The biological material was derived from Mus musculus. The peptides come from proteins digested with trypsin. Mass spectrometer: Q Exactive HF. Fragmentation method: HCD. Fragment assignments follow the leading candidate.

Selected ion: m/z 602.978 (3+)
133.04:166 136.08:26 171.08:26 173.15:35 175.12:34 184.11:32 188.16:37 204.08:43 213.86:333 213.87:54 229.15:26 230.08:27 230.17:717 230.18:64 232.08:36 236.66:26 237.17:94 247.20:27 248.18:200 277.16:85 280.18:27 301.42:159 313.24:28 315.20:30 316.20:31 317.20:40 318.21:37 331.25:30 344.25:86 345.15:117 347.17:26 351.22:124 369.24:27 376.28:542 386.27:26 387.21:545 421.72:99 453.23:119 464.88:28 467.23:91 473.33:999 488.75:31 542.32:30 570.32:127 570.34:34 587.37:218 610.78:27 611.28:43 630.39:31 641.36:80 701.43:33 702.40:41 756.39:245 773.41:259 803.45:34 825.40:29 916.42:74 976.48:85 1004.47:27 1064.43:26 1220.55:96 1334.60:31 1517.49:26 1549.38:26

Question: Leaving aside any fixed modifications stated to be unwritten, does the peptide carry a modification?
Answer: Yes. To be listed: a TMT 6/10/11-plex tag on the N-terminus, carbamidomethylation on C6 and a TMT 6/10/11-plex tag on K12.

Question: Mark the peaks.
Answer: 376.28 (y(1) +K[TMT6plex]); 473.33 (y(2) +P); 237.17 (y(2)²⁺); 587.37 (y(3) +N); 702.40 (y(4) +D); 803.45 (y(5) +T); 386.27 (b(1) +[TMT6plex]-R); 773.41 (b(5)); 387.21 (b(5)²⁺); 467.23 (b(6)²⁺ +C[Carbamidomethyl]); 1004.47 (b(7) +A); 1220.55 (b(9) +TD); 610.78 (b(9)²⁺); 1334.60 (b(10) +N); 570.34 (y(3)-NH3); 570.32 (b(3)-NH3); 641.36 (b(4)-NH3); 756.39 (b(5)-NH3); 916.42 (b(6)-NH3); 976.48 (a(7)); 204.08 (int(C[Carbamidomethyl]A-CO)); 230.08 (int(DN)); 232.08 (int(C[Carbamidomethyl]A)); 133.04 (imm. C(cam)); 230.17 (whole tag)

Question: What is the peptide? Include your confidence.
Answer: {"[TMT6plex]-RNSADC[Carbamidomethyl]ATDNPK[TMT6plex]": 0.99}

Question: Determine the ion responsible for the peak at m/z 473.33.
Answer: m/z 473.33 represents y(2), namely the last 2 residues (PK), charge 1+.

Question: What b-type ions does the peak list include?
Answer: b1, b5, b6, b7, b9 and b10.

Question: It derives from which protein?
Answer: Transcriptional regulator ATRX (Atrx, Q61687), residues 689 to 700.